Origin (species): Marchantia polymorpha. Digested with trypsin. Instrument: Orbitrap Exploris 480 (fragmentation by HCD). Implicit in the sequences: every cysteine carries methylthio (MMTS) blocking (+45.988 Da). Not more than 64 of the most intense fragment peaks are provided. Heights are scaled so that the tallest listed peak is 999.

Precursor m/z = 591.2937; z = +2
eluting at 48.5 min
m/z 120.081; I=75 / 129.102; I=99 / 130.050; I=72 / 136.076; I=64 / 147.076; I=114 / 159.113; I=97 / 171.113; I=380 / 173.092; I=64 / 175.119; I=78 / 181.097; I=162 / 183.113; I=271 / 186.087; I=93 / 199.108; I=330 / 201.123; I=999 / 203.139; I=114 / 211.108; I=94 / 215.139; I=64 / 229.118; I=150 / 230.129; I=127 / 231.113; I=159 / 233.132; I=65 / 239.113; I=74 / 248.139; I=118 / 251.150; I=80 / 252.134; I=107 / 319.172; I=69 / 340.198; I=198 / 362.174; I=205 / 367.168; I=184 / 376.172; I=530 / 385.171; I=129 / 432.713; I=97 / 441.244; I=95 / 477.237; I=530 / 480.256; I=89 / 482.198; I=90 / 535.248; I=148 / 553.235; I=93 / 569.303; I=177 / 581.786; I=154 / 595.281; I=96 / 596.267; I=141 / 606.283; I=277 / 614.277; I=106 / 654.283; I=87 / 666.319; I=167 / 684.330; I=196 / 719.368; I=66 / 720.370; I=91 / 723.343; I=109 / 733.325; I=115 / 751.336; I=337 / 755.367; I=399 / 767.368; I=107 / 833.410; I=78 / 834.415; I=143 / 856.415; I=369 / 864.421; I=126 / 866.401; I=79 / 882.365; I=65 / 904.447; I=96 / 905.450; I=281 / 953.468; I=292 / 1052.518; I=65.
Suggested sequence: EVPTADGATHIA
Conf.: 99%
Modifications: none
Precursor error: +0.4 ppm
Matched intensity: 36%
Bond coverage: 8 of 11
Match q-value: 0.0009
Observed mass: 1180.573 Da
Residues whose order the peaks leave open: E1-V2, G7-A8, I11-A12
Interpreted peaks:
a_2: 201.123
y_2: 203.139
b_2-H2O: 211.108
b_2: 229.118
y_3: 340.198
int. PTAD: 385.171
y_4: 441.244
y_10++: 477.237
y_6: 569.303
y_7-H2O: 666.319
y_7: 684.330
y_8: 755.367
y_9: 856.415
y_10: 953.468